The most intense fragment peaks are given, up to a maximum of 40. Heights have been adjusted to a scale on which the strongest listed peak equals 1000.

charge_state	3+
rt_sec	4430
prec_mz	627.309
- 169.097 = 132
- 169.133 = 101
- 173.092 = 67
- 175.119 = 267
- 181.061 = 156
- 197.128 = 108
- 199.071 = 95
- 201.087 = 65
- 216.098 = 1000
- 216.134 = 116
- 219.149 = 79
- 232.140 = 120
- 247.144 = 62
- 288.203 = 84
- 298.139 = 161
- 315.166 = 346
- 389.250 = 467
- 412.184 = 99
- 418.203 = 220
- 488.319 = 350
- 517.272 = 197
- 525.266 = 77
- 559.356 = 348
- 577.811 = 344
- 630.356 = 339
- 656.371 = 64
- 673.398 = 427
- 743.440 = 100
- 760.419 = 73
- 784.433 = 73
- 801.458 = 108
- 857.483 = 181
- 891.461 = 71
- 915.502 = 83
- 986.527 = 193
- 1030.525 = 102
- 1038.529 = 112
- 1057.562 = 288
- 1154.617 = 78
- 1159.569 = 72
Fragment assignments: 175.119 is y1; 288.203 is y2; 389.250 is y3; 488.319 is y4; 559.356 is y5; 673.398 is y6; 801.458 is y7; 915.502 is y8; 1030.525 is y9; 1159.569 is y10; 216.098 is b2; 315.166 is b3; 656.371 is y6-NH3; 784.433 is y7-NH3; 199.071 is b2-NH3; 298.139 is b3-NH3; 173.092 is int TA; 201.087 is int AE; 219.149 is int VF-CO; 247.144 is int VF
Likeliest peptide: SQVFSTAEDNQNAVTIR [near certain, 99%]
Modifications: none | Formula: C78H126N24O30 | Monoisotopic mass: 1878.9072 Da | Explained intensity: 58% | Backbone bonds with an ion: 12 of 16 | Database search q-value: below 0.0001 | From protein: Chaperone protein DnaK (dnaK, Q5LWJ6) | Location: 418-434 | Species: Ruegeria pomeroyi | Precursor neutral mass: 1878.905 Da
Likely interfering peptide: VPAENILVGEGR, 2+, precursor 627.35. Ions: 197.128 is b2; 232.140 is y2; 418.203 is y4; 517.272 is y5; 630.356 is y6; 743.440 is y7; 857.483 is y8; 986.527 is y9; 1057.562 is y10; 1154.617 is y11

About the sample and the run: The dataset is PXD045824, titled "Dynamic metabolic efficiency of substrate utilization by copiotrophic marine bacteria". Organisms in this study: Alteromonas macleodii and Ruegeria pomeroyi DSS-3. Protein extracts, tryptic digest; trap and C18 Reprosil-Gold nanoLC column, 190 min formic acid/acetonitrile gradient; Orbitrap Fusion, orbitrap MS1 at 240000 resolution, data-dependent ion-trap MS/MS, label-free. Proteins were subjected to digestion with trypsin. Instrument for these spectra: Orbitrap Fusion.